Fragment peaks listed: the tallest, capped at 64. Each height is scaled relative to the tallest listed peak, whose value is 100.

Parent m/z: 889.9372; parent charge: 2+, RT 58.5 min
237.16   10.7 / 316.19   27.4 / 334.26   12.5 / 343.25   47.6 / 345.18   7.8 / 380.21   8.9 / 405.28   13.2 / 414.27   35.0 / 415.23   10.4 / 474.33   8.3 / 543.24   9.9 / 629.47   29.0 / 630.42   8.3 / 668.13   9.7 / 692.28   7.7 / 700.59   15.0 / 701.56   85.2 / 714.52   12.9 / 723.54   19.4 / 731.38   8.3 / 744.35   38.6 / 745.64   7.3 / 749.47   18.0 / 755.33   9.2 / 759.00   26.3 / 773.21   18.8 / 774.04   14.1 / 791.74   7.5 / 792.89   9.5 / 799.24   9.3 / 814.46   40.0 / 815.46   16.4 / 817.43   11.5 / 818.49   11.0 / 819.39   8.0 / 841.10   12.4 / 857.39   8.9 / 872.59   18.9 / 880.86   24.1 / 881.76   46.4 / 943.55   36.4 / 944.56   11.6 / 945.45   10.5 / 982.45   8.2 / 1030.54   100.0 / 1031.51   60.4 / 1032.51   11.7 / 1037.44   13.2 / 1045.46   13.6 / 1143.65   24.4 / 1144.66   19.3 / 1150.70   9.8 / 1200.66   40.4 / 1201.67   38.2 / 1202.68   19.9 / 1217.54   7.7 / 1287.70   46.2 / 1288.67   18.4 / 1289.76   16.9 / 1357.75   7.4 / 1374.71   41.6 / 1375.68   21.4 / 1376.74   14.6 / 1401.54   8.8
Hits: {"FSVASSGLSENASQAPAR": 0.99}
Modified residues: none | Formula: C74H119N23O28 | Theoretical neutral mass: 1777.8595 Da | Error: +0.2 ppm | Matched intensity: 61% | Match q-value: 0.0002 | From protein: Ankyrin repeat domain-containing protein 11 (ANKRD11, Q6UB99) | Residues: 1764-1781 | Residues the ladder does not order: F1-S2, N11-A12, S13-Q14, P16-R18
Fragment ions: 316.19 is b3-18 | 334.26 is b3 | 343.25 is y3 | 405.28 is b4 | 414.27 is y4 | 415.23 is y4 isotope | 474.33 is b5-18 | 629.47 is y6 | 630.42 is y6 isotope | 714.52 is y15-18^2 | 723.54 is y15^2 | 731.38 is b8-18 | 749.47 is b8 | 773.21 is y16^2 | 814.46 is y8 | 815.46 is y8 isotope | 880.86 is parent-18^2 | 943.55 is y9 | 944.56 is y9 isotope | 1030.54 is y10 | 1031.51 is y10 isotope | 1143.65 is y11 | 1144.66 is y11 isotope | 1150.70 is b12 | 1200.66 is y12 | 1201.67 is y12 isotope | 1287.70 is y13 | 1288.67 is y13 isotope | 1357.75 is y14-17 | 1374.71 is y14 | 1375.68 is y14 isotope

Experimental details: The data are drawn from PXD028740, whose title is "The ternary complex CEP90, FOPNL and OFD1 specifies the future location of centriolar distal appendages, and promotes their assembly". Derived from Homo sapiens. Sample conditions: strain: HEK293 Flp-In T-REx; material: centrosome-nucleus complexes; extract: streptavidin pull-down (BioID). The protein sample was treated with trypsin for digestion. Instrument: Orbitrap Fusion (fragmentation by CID). Fragment tolerance: 0.5 m/z.